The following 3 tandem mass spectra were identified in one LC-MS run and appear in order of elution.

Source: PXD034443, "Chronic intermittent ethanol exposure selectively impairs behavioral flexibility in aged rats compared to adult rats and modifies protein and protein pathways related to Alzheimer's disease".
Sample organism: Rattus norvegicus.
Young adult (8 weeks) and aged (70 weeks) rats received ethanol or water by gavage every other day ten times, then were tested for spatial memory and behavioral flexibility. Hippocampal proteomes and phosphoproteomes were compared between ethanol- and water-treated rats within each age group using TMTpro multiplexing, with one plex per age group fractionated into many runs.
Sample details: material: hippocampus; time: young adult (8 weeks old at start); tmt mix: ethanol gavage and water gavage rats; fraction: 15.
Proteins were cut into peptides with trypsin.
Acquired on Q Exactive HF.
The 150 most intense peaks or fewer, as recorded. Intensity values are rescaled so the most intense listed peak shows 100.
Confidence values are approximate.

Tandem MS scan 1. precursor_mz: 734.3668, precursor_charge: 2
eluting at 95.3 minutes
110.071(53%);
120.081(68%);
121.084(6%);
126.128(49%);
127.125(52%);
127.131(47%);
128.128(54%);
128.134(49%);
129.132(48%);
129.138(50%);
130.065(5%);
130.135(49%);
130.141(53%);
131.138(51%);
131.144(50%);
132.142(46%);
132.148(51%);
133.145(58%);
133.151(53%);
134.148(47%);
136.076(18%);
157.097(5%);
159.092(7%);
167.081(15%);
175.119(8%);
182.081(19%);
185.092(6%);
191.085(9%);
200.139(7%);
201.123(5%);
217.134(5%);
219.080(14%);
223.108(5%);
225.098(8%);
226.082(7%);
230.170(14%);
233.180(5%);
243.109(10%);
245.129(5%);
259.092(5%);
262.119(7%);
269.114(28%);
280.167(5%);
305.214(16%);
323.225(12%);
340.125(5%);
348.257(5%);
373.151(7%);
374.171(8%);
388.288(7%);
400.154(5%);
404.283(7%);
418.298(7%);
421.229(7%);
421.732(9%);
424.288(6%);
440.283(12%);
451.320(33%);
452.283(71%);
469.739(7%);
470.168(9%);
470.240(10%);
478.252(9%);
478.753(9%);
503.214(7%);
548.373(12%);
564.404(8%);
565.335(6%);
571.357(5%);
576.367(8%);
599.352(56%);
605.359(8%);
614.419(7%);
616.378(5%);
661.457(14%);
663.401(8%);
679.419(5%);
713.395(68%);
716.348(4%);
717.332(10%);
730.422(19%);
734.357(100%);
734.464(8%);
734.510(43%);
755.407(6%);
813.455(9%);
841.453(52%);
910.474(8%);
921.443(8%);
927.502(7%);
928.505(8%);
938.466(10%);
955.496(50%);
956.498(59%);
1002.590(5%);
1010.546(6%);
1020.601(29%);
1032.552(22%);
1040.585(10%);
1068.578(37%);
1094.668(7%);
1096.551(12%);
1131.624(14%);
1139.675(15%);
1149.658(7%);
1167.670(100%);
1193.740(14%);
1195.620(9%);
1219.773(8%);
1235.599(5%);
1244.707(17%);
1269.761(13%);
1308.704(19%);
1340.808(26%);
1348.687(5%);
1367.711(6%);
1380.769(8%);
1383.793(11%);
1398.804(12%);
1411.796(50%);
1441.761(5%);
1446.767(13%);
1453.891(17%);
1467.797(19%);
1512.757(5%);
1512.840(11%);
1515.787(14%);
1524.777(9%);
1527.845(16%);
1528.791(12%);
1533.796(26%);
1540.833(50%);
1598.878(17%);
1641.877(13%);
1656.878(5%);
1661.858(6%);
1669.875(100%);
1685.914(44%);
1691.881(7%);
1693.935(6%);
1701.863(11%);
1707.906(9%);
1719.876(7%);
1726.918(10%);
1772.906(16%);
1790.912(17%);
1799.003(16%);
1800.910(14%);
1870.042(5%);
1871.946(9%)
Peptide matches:
1) [TMTpro]-FFNQNIMSY	99%
Precursor mass error: +0.1 ppm; Organism: Rattus norvegicus; Order not shown by the fragments: none
Matched peaks: 452.28 (b1) | 120.08 (imm F) | 713.40 (b3) | 956.50 (b5 M+1) | 133.15 (reporter) | 599.35 (b2) | 128.13 (reporter) | 133.15 (reporter) | 130.14 (reporter) | 127.13 (reporter) | 841.45 (b4) | 131.14 (reporter) | 132.15 (reporter) | 129.14 (reporter) | 131.14 (reporter) | 955.50 (b5) | 130.14 (reporter) | 126.13 (reporter) | 128.13 (reporter) | 129.13 (reporter) | 127.13 (reporter) | 134.15 (reporter) | 132.14 (reporter) | 1068.58 (b6) | 269.11 (y2) | 182.08 (y1) | 136.08 (imm Y) | 305.21 (intact tag) | 1040.59 (a6) | 470.24 (NQNI internal) | 938.47 (b5-17) | 813.46 (a4) | 928.51 (a5 M+1) | 927.50 (a5) | 121.08 (imm F M+1) | 424.29 (a1) | 400.15 (y3) | 571.36 (a2)

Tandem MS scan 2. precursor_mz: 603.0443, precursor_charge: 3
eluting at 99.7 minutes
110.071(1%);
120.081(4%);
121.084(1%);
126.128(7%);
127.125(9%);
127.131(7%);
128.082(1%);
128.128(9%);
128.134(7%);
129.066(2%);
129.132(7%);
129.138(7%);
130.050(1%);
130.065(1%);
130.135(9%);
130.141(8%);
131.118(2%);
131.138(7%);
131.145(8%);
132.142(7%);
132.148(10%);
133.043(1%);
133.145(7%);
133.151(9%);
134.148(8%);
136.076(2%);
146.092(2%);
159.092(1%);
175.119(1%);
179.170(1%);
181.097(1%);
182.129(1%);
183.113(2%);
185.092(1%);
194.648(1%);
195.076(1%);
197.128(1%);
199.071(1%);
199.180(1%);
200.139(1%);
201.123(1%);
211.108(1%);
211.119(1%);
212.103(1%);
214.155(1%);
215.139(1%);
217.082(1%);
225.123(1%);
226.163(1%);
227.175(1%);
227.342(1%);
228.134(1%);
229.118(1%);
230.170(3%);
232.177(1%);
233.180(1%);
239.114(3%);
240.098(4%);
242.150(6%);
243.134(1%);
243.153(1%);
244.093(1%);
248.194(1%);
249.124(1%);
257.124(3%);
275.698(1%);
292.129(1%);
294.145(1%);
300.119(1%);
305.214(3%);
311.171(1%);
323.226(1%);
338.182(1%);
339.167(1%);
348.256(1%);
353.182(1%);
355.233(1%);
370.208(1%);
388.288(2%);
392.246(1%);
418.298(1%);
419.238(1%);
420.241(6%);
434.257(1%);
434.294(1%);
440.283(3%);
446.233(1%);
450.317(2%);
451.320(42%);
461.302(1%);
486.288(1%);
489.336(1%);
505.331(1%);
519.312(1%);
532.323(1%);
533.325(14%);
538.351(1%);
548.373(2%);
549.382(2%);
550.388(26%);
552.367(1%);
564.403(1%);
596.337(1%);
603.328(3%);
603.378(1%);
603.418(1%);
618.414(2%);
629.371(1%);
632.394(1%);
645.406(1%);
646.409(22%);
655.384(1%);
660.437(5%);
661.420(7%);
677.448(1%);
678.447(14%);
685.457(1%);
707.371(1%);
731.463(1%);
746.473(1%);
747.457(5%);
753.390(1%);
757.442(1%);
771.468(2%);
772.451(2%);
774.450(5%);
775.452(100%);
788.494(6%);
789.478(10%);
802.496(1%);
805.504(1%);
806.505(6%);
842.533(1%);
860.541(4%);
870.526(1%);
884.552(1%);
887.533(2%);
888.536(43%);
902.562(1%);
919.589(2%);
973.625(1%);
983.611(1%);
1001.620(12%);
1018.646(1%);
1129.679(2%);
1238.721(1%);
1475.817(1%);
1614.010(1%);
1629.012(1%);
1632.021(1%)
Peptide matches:
1) [TMTpro]-DLLEILQQVK[TMTpro]	99%
Precursor mass error: -0.1 ppm; Organism: Rattus norvegicus; Order not shown by the fragments: none
Matched peaks: 775.45 (b4) | 888.54 (b5) | 451.32 (y1) | 550.39 (y2) | 646.41 (b3) | 533.33 (b2) | 678.45 (y3) | 1001.62 (b6) | 789.48 (y4-17) | 132.15 (reporter) | 133.15 (reporter) | 128.13 (reporter) | 130.14 (reporter) | 127.13 (reporter) | 131.15 (reporter) | 134.15 (reporter) | 130.14 (reporter) | 131.14 (reporter) | 129.14 (reporter) | 128.13 (reporter) | 129.13 (reporter) | 127.13 (reporter) | 126.13 (reporter) | 133.15 (reporter) | 132.14 (reporter) | 661.42 (y3-17) | 788.49 (y4-18) | 806.51 (y4) | 420.24 (b1) | 242.15 (LQ internal) | 747.46 (a4) | 660.44 (y3-18) | 860.54 (a5) | 305.21 (intact tag) | 257.12 (QQ internal) | 1129.68 (b7) | 919.59 (y5) | 618.41 (a3) | 200.14 (QV-28 internal) | 199.18 (LL-28 internal) | 370.21 (LQQ internal) | 227.18 (LL internal) | 243.13 (LE internal) | 870.53 (b5-18) | 505.33 (a2) | 225.12 (LE-18 internal) | 973.63 (a6) | 275.70 (y2^2+) | 215.14 (LE-28 internal) | 228.13 (QV internal) | 355.23 (ILQ internal) | 226.16 (y1^2+) | 983.61 (b6-18) | 434.29 (y1-17) | 757.44 (b4-18) | 243.15 (LQ internal M+1) | 902.56 (y5-17) | 392.25 (a1) | 214.16 (LQ-28 internal)

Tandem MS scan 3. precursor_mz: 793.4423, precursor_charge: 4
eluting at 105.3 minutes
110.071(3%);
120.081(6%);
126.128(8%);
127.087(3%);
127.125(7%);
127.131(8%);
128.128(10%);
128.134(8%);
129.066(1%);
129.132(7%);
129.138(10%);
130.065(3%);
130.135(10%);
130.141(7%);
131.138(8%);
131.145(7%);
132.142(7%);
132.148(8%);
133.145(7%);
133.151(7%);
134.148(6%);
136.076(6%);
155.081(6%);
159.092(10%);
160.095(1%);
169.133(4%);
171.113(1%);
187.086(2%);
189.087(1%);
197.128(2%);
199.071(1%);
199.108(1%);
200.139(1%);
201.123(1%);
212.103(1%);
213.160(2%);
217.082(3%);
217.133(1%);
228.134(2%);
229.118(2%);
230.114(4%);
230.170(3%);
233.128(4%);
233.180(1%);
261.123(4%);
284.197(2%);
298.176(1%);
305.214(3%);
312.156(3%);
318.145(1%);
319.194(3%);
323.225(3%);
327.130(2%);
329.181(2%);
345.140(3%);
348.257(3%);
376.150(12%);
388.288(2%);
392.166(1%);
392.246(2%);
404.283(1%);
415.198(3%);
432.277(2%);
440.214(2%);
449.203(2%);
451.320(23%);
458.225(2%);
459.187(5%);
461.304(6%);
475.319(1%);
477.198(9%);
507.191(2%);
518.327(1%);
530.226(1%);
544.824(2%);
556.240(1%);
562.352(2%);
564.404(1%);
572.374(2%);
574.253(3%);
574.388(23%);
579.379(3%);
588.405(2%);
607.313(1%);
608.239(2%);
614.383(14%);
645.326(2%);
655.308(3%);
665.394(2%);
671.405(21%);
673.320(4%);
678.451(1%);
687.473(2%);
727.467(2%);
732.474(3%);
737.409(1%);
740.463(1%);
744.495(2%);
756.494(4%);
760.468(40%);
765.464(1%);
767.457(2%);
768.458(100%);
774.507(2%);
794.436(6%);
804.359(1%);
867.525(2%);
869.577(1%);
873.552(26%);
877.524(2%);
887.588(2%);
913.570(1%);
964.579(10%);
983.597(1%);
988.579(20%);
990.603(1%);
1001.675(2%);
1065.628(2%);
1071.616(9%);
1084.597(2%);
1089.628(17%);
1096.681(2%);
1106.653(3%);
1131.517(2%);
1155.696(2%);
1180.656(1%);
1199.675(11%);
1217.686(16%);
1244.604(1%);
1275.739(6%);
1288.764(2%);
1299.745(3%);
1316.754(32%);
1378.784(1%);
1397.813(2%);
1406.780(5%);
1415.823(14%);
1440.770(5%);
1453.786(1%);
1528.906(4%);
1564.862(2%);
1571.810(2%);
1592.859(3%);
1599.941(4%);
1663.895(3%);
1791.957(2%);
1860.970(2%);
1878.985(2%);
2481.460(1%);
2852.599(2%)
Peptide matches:
1) [TMTpro]-GVLWLDTQVVLAMPYDTPVPGYK[TMTpro]	99%
Precursor mass error: +0.6 ppm; Organism: Rattus norvegicus; Order not shown by the fragments: G1-V2, P14-Y15
Matched peaks: 768.46 (y4) | 760.47 (b4) | 1316.75 (b9) | 873.55 (b5) | 574.39 (b3) | 451.32 (y1) | 671.41 (y3) | 988.58 (b6) | 1089.63 (b7) | 1217.69 (b8) | 1415.82 (b10) | 614.38 (y2) | 376.15 (PYD internal) | 1199.68 (b8-18) | 129.14 (reporter) | 130.14 (reporter) | 964.58 (y6) | 159.09 (imm W) | 128.13 (reporter) | 477.20 (PYDT internal) | 1071.62 (b7-18) | 131.14 (reporter) | 132.15 (reporter) | 126.13 (reporter) | 128.13 (reporter) | 127.13 (reporter) | 130.14 (reporter) | 131.15 (reporter) | 127.13 (reporter) | 129.13 (reporter) | 132.14 (reporter) | 133.15 (reporter) | 133.15 (reporter) | 136.08 (imm Y) | 134.15 (reporter) | 155.08 (PG internal) | 461.30 (b2) | 1440.77 (y10) | 233.13 (PY-28 internal) | 169.13 (PV-28 internal) | 673.32 (PYDTPV internal) | 1599.94 (b12) | 261.12 (PY internal) | 230.11 (TQ internal) | 1528.91 (b11) | 305.21 (intact tag) | 217.08 (DT internal) | 574.25 (PYDTP internal) | 415.20 (WLD internal) | 732.47 (a4) | 345.14 (DTQ internal) | 127.09 (PG-28 internal) | 284.20 (VLA internal) | 197.13 (PV internal) | 867.53 (y5) | 327.13 (DTQ-18 internal) | 1288.76 (a9) | 229.12 (LD internal) | 228.13 (QV internal) | 1065.63 (y7) | 507.19 (MPYD internal) | 1397.81 (b10-18) | 329.18 (TQV internal) | 458.23 (LDTQ internal) | 213.16 (VL internal) | 1571.81 (y11) | 212.10 (TQ-18 internal) | 199.07 (DT-18 internal) | 160.10 (imm W M+1) | 189.09 (DT-28 internal) | 318.15 (PGY internal) | 1180.66 (y8) | 392.17 (MPY internal) | 201.12 (LD-28 internal) | 171.11 (TP-28 internal) | 200.14 (QV-28 internal) | 298.18 (TPV internal) | 199.11 (TP internal)